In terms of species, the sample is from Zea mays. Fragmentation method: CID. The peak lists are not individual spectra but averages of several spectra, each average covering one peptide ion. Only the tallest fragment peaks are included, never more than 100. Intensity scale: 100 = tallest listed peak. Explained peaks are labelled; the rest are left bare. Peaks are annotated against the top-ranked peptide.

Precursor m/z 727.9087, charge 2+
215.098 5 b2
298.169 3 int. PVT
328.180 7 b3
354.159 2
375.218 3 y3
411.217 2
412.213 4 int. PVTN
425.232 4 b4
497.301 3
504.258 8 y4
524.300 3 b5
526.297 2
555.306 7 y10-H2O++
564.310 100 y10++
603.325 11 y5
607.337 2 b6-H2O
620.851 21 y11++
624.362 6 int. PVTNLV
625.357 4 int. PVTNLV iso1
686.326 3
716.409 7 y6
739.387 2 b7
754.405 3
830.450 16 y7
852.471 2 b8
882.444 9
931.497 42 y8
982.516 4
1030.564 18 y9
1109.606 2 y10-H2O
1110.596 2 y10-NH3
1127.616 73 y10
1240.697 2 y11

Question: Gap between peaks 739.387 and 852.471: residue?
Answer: Difference 113.084, in line with leucine or isoleucine (L/I) (residue mass 113.084).

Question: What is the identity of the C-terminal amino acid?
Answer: That is lysine (K).

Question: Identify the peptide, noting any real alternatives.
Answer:
1. VDIPVTNLVEEVK [near certain]

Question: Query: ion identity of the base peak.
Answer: The ion observed at m/z 564.310 is y10++. It represents the last 10 residues (PVTNLVEEVK), charge 2+.

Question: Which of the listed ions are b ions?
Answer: b2, b3, b4, b5, b7 and b8.

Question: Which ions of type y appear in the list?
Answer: y3, y4, y5, y6, y7, y8, y9, y10 and y11.